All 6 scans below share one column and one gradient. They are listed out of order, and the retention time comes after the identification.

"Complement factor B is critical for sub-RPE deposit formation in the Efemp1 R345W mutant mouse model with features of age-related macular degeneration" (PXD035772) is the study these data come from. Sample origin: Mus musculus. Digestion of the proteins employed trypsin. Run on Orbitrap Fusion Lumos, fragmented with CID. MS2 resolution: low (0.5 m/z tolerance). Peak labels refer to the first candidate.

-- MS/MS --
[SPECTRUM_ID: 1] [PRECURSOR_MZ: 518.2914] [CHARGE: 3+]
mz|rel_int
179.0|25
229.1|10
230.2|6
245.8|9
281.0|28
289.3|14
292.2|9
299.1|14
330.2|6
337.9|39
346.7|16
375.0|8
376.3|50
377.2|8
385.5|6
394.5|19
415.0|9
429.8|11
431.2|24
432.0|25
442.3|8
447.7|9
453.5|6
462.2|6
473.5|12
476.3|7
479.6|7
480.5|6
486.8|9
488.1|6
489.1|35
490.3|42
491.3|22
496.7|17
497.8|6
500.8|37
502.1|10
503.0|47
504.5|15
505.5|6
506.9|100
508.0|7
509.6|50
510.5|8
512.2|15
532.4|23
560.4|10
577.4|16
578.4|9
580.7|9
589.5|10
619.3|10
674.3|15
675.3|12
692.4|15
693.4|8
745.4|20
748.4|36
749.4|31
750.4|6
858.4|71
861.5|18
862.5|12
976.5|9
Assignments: 245.8 (y2^2+ or b2^2+), 289.3 (y3^2+), 346.7 (y4^2+), 375.0 (b4^2+), 376.3 (y1), 377.2 (y1 13C), 431.2 (b5^2+), 489.1 (b6^2+), 490.3 (y2 or b2), 532.4 (y7^2+ or b7^2+), 577.4 (y3), 589.5 (b8^2+), 619.3 (b3), 674.3 (y4-18), 692.4 (y4), 693.4 (y4 13C), 748.4 (b4), 861.5 (b5), 862.5 (b5 13C), 976.5 (b6)
Hits:
1) (tmt)-LFEELDSNK(tmt) (prob. 99%)
Elution time: 157.5 minutes

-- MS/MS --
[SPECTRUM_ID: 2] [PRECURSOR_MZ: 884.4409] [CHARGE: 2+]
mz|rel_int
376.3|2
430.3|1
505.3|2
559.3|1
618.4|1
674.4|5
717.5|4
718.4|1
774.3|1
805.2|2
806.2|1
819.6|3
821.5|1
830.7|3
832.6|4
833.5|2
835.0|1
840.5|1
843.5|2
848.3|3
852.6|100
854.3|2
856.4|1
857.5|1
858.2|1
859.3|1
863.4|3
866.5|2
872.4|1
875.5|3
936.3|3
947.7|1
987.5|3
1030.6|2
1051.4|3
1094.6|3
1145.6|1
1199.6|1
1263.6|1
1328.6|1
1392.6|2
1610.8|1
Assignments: 376.3 (y1), 505.3 (y2), 559.3 (b3), 618.4 (y3), 674.4 (b4), 717.5 (y4), 718.4 (y4 13C), 832.6 (y5), 833.5 (y5 13C), 875.5 (prec-18^2+), 936.3 (b6), 1051.4 (b7), 1094.6 (y7), 1263.6 (b9), 1392.6 (b10)
Hits:
1) (tmt)-AEEDM(ox)DDVLEK(tmt) (prob. 99%)
Elution time: 90.0 minutes

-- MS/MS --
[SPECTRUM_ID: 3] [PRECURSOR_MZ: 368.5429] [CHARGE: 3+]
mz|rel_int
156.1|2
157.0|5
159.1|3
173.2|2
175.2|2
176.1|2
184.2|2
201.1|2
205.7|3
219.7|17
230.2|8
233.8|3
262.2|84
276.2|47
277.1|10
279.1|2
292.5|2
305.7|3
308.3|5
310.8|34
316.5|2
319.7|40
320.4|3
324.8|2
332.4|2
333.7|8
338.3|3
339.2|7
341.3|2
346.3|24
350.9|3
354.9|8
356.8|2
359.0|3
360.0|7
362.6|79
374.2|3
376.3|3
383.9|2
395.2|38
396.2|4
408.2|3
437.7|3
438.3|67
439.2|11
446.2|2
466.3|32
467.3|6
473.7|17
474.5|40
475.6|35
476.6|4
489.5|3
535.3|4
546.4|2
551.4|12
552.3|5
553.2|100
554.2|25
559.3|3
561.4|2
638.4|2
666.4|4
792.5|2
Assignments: 175.2 (y1), 219.7 (b2^2+), 233.8 (y4^2+), 276.2 (b3^2+), 310.8 (b4-18^2+), 319.7 (b4^2+), 333.7 (y6^2+), 338.3 (y2), 339.2 (a1), 346.3 (b5-18^2+), 354.9 (b5^2+), 362.6 (prec-18^3+), 383.9 (b6^2+), 395.2 (y3), 396.2 (y3 13C), 438.3 (b2), 439.2 (b2 13C), 466.3 (y4), 467.3 (y4 13C), 551.4 (b3), 552.3 (b3 13C), 553.2 (y5), 554.2 (y5 13C), 638.4 (b4), 666.4 (y6)
Hits:
1) (tmt)-HALSAGYR (prob. 99%)
Elution time: 18.3 minutes

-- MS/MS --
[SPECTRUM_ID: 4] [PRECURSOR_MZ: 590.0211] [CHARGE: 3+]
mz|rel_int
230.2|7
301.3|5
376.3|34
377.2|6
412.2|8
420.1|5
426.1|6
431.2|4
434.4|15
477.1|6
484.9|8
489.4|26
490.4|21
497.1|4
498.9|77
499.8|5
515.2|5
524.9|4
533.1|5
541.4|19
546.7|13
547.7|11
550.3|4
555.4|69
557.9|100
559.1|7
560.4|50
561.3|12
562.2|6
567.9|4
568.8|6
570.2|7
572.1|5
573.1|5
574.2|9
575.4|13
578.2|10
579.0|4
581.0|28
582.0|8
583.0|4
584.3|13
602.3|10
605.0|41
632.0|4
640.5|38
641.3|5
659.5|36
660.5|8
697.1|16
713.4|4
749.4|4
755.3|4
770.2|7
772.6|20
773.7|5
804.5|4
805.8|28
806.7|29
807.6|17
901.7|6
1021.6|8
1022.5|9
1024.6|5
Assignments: 376.3 (y1), 377.2 (y1 13C), 434.4 (b5^2+), 489.4 (y2), 498.9 (b6^2+), 555.4 (b7^2+), 560.4 (y3), 561.3 (y3 13C), 584.3 (prec-18^3+), 605.0 (b8^2+), 640.5 (b9^2+), 659.5 (y4), 660.5 (y4 13C), 697.1 (b10^2+), 772.6 (y5), 773.7 (y5 13C), 901.7 (y6)
Hits:
1) (tmt)-NRETHEIVALK(tmt) (prob. 99%)
Elution time: 65.3 minutes

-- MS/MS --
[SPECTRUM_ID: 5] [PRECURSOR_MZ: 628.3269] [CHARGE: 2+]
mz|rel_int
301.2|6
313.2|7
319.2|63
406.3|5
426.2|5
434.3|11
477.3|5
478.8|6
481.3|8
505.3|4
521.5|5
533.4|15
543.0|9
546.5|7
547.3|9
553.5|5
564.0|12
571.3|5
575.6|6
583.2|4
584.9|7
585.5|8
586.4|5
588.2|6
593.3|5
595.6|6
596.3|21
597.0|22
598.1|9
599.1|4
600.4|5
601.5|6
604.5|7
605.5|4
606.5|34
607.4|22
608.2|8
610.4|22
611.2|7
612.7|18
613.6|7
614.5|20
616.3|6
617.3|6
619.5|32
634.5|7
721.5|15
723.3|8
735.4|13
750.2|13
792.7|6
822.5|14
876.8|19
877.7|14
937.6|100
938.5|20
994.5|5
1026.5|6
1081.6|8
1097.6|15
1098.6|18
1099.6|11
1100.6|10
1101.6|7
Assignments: 301.2 (y3-18), 319.2 (y3), 406.3 (a2), 434.3 (y4 or b2), 505.3 (a3), 533.4 (b3), 606.5 (a4), 616.3 (b4-18), 619.5 (prec-18^2+), 634.5 (b4), 721.5 (b5), 723.3 (y7), 822.5 (y8 or b6), 937.6 (b7), 938.5 (b7 13C), 994.5 (b8), 1081.6 (b9)
Hits:
1) (tmt)-GFVTSTDGSR (prob. 99%)
Elution time: 45.0 minutes

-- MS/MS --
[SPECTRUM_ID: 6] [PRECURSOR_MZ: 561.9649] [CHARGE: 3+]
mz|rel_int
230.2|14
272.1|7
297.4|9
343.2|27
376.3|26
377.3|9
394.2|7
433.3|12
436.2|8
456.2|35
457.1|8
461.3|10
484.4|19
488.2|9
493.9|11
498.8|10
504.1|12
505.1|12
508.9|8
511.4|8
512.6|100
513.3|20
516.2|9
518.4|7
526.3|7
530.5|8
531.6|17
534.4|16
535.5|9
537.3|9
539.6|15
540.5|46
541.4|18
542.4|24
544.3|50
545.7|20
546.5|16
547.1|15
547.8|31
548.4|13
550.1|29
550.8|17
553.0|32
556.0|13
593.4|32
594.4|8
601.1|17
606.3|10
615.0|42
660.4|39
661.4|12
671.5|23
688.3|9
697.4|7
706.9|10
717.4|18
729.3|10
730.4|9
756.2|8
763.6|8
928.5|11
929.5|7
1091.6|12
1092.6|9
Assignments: 272.1 (y2), 297.4 (y5^2+), 343.2 (y3), 456.2 (y4), 457.1 (y4 13C), 484.4 (y8^2+), 512.6 (y9^2+), 537.3 (b8-18^2+), 556.0 (prec-18^3+), 593.4 (y5), 594.4 (y5 13C), 615.0 (b9^2+), 660.4 (b4), 661.4 (b4 13C), 671.5 (b10^2+), 706.9 (b11^2+), 717.4 (b5), 928.5 (b7), 929.5 (b7 13C), 1091.6 (b8), 1092.6 (b8 13C)
Hits:
1) (tmt)-GPFEGPNYHIAPR (prob. 99%)
Elution time: 98.3 minutes